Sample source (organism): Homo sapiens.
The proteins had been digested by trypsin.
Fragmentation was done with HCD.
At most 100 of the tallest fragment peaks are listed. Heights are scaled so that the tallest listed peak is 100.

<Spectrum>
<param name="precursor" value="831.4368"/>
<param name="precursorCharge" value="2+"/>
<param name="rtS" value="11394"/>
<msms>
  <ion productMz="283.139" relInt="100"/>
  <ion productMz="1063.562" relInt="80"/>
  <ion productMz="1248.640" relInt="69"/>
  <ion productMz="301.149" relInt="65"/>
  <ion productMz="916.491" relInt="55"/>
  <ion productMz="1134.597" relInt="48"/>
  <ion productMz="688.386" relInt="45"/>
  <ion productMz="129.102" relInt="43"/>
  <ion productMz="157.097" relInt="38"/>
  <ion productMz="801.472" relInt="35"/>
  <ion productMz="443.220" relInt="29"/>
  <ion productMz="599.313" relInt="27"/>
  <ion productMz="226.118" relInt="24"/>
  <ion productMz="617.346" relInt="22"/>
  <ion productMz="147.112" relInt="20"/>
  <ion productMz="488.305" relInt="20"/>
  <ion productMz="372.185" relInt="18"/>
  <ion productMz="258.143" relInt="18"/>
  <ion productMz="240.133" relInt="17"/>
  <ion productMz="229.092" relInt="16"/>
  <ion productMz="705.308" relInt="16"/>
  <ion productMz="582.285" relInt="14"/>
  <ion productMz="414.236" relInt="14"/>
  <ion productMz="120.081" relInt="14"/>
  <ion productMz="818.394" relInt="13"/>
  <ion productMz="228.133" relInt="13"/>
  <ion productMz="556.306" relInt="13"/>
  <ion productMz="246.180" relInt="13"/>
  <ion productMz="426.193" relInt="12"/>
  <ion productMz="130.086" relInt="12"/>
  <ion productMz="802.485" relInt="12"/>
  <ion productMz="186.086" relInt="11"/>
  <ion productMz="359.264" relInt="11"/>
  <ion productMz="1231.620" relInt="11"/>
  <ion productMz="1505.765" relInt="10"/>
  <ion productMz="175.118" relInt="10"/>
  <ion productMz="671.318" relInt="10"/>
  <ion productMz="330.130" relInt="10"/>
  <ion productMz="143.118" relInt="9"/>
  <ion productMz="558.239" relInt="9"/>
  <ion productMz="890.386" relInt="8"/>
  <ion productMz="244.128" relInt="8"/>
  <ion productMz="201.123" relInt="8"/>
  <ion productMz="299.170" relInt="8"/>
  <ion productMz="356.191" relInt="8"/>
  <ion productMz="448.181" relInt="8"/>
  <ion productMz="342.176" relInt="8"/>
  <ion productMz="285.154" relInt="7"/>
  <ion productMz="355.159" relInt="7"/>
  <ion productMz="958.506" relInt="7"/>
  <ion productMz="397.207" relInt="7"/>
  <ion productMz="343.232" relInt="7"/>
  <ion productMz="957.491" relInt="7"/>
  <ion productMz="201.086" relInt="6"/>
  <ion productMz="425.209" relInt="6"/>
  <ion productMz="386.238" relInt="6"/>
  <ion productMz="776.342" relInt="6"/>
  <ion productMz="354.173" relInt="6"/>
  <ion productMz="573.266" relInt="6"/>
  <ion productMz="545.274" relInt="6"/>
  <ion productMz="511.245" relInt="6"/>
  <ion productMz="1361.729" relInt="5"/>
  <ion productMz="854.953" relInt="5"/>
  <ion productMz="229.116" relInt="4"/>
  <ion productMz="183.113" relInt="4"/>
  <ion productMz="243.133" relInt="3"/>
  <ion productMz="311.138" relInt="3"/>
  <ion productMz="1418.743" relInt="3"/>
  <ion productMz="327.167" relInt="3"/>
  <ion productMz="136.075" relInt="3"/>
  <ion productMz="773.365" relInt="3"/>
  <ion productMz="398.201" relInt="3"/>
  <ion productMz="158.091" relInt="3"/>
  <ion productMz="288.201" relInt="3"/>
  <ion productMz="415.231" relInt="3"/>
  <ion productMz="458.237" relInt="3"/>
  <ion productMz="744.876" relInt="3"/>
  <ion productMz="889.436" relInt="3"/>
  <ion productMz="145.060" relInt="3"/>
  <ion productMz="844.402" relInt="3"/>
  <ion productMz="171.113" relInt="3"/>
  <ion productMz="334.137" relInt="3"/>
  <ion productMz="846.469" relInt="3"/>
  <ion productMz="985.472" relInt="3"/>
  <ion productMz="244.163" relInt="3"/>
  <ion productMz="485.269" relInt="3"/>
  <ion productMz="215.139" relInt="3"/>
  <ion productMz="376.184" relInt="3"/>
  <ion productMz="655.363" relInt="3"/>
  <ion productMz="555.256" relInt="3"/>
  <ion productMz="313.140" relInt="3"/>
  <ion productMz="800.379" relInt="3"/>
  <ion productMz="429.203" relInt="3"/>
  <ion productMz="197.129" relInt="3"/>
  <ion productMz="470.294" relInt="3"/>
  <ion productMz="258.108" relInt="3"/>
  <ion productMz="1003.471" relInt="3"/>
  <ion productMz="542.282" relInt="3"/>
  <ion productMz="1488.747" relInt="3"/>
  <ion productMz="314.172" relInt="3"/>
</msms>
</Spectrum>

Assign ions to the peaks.
| m/z | ion |
|---|---|
| 147.112 | y1 +K |
| 246.180 | y2 +V |
| 359.264 | y3 +L |
| 488.305 | y4 +E |
| 617.346 | y5 +E |
| 688.386 | y6 +A |
| 801.472 | y7 +I |
| 916.491 | y8 +D |
| 1063.562 | y9 +F |
| 1134.597 | y10 +A |
| 1248.640 | y11 +N |
| 1361.729 | y12 +L |
| 1418.743 | y13 +G |
| 1505.765 | y14 +S |
| 157.097 | b1 +[Carbamyl]-L |
| 244.128 | b2 +S |
| 301.149 | b3 +G |
| 414.236 | b4 +L |
| 599.313 | b6 +NA |
| 130.086 | y1-NH3 |
| 470.294 | y4-H2O |
| 1231.620 | y11-NH3 |
| 1488.747 | y14-NH3 |
| 744.876 | y14-NH3²⁺ |
| 226.118 | b2-H2O |
| 283.139 | b3-H2O |
| 511.245 | b5-NH3 |
| 582.285 | b6-NH3 |
| 129.102 | a1 |
| 386.238 | a4 |
| 143.118 | internal GL-CO |
| 145.060 | internal SG |
| 158.091 | internal NA-CO |
| 171.113 | internal GL |
| 186.086 | internal NA |
| 201.086 | internal AE |
| 201.123 | internal DI-CO |
| 215.139 | internal EL-CO |
| 228.133 | internal LN |
| 229.116 | internal DI |
| 240.133 | internal SGL-H2O |
| 243.133 | internal EL |
| 258.143 | internal SGL |
| 285.154 | internal GLN |
| 299.170 | internal LNA |
| 314.172 | internal IAE |
| 330.130 | internal AEE |
| 334.137 | internal AFD |
| 356.191 | internal GLNA |
| 372.185 | internal SGLN |
| 376.184 | internal FDI |
| 448.181 | internal NAFD |
| 120.081 | Imm-F |

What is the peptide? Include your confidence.
[Carbamyl]-LSGLNAFDIAEELVK
Confidence: 99%

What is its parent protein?
Methyl-CpG-binding domain protein 3 (MBD3, O95983), residues 143 to 157.